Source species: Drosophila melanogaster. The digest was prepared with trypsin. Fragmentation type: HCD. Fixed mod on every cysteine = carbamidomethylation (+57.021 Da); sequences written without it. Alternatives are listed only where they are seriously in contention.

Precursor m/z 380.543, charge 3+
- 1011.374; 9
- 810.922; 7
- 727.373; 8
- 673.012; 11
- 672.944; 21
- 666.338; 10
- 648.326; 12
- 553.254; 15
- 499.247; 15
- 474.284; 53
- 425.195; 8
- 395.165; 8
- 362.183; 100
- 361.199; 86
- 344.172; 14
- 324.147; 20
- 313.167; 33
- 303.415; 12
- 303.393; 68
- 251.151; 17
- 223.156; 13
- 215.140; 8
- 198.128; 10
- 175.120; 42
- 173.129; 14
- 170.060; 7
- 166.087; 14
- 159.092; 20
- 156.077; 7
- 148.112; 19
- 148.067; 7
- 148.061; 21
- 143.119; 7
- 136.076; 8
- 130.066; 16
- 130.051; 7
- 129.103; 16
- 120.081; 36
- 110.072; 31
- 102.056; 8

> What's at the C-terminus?
Arginine [R].

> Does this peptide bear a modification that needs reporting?
No reportable modification.

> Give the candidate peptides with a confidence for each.
WHTAGLLWR
Match confidence: almost certain, 99%
Alternatives: none

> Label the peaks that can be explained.
| m/z | ion |
|---|---|
| 110.072 | immonium H |
| 159.092 | immonium W |
| 175.120 | y1 |
| 324.147 | b2 |
| 344.172 | y2-NH3 |
| 361.199 | y2 |
| 425.195 | b3 |
| 474.284 | y3 |
| 553.254 | b5 |
| 648.326 | b6-H2O |
| 666.338 | b6 |

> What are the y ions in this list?
y1, y2 and y3.

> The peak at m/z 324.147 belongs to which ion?
What appears at m/z 324.147 is b2, namely the first 2 residues (WH), charge 1+.

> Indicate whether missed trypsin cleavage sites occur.
None present.